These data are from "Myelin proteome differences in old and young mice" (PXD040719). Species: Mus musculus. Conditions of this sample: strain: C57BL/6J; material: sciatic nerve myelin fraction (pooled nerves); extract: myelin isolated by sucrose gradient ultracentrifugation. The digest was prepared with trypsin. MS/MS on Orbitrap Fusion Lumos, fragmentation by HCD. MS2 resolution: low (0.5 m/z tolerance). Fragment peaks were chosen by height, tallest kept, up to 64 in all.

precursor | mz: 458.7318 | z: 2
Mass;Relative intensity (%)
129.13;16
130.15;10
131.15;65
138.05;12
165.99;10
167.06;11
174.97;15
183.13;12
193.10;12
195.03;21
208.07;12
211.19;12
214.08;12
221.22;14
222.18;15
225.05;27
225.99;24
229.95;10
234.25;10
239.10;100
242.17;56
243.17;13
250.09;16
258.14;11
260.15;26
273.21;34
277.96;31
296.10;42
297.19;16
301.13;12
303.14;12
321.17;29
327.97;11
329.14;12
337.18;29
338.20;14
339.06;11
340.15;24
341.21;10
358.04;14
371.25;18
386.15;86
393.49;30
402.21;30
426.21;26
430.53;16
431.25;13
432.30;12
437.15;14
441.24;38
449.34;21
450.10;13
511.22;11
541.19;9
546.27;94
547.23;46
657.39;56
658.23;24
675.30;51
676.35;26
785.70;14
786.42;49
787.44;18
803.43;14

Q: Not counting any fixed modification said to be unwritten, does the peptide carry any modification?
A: No, there is none to report.

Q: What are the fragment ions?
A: 129.13 [y1-H2O], 214.08 [a2], 225.05 [b2-NH3 or y4(2+)], 242.17 [b2], 250.09 [y2], 303.14 [y3-H2O], 321.17 [y3], 371.25 [b3], 402.21 [y7(2+)], 449.34 [y4], 546.27 [y5], 547.23 [y5 iso1], 675.30 [y6], 676.35 [y6 iso1], 803.43 [y7]

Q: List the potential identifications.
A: LQEPQACK (99%)

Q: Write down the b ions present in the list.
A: b2 and b3.

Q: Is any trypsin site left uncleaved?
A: None present.